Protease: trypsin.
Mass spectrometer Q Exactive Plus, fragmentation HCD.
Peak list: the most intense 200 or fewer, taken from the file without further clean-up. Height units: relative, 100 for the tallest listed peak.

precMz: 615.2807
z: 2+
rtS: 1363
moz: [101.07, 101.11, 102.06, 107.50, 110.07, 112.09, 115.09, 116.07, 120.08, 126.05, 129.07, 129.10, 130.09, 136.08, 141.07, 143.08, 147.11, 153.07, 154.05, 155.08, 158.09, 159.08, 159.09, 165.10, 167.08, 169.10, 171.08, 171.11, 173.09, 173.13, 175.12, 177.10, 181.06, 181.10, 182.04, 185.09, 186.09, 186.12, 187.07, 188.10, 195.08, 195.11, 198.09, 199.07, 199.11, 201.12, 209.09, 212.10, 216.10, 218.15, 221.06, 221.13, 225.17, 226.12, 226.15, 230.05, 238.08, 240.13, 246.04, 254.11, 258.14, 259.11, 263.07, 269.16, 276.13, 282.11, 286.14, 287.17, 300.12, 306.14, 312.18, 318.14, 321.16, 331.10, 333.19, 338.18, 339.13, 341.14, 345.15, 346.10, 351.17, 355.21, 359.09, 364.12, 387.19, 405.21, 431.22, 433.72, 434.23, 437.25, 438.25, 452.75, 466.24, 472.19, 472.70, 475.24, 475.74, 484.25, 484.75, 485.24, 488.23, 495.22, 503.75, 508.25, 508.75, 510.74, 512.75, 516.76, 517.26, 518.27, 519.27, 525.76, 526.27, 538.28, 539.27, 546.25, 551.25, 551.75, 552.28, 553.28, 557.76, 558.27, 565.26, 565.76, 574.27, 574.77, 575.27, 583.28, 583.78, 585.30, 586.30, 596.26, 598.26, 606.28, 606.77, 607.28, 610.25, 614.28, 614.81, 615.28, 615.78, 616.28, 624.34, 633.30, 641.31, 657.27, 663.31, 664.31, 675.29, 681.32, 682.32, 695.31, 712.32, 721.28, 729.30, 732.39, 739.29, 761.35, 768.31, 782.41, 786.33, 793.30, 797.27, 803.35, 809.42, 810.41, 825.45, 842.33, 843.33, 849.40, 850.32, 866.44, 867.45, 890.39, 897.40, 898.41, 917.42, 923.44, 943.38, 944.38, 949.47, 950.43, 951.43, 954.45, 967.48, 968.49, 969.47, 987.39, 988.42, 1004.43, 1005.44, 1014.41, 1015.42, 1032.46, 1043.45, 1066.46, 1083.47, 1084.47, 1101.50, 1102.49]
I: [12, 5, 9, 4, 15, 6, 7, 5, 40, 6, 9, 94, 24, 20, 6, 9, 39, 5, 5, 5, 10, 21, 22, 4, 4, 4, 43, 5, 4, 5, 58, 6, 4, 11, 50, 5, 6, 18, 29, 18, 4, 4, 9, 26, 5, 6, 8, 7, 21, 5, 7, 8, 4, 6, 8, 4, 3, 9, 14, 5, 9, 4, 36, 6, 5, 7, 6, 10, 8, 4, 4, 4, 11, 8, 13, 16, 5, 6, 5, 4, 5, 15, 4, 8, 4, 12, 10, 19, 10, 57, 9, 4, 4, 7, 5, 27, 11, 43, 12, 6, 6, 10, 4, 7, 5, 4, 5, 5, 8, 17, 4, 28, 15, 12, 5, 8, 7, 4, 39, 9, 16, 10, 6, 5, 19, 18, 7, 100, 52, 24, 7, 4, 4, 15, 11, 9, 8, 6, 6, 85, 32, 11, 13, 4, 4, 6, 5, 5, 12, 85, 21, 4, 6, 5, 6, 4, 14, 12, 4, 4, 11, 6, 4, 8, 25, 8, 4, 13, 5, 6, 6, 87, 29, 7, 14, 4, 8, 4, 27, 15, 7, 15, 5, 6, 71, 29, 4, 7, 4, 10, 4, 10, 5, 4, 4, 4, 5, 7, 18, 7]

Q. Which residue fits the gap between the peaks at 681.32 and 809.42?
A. With a residue mass of 128.09, lysine (K) matches the gap of 128.10.

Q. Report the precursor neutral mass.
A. M = (m/z − 1.00728) × 2 = 1228.547 Da.

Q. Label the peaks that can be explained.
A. 101.11 = imm K; 102.06 = imm E; 112.09 = imm R-NH3; 136.08 = imm Y; 158.09 = y1-NH3; 175.12 = y1; 199.07 = b2-CH4SO; 263.07 = b2; 269.16 = internal TGK-H2O; 287.17 = internal TGK; 300.12 = b3-CH4SO; 321.16 = y2-NH3; 338.18 = y2; 346.10 = b3-H2O; 364.12 = b3; 405.21 = y6²⁺; 433.72 = y7²⁺; 434.23 = y7²⁺ M+1; 437.25 = y3; 438.25 = y3 M+1; 475.24 = y8-H2O²⁺; 475.74 = y8-H2O²⁺ M+1; 484.25 = y8²⁺; 484.75 = y8²⁺ M+1; 525.76 = y9-CH4SO²⁺; 526.27 = y9-CH4SO²⁺ M+1; 552.28 = y4; 553.28 = y4 M+1; 557.76 = y9²⁺; 583.28 = parent-CH4SO²⁺; 583.78 = parent-CH4SO²⁺ M+1; 614.28 = b6-CH4SO; 663.31 = y5-H2O; 681.32 = y5; 682.32 = y5 M+1; 729.30 = b7-CH4SO; 793.30 = b7; 809.42 = y6; 866.44 = y7; 949.47 = y8-H2O; 967.48 = y8; 968.49 = y8 M+1

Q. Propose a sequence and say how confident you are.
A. DM[Oxidation]TGKEDVYR
Match confidence: very high, 99%
Also possible: -
Likely interfering peptide: NTFQEDGSGM[Oxidation]K, charge 2, m/z 615.26; its peaks: 147.11 = y1; 216.10 = b2; 351.17 = y3; 495.22 = y5; 610.25 = y6; 739.29 = y7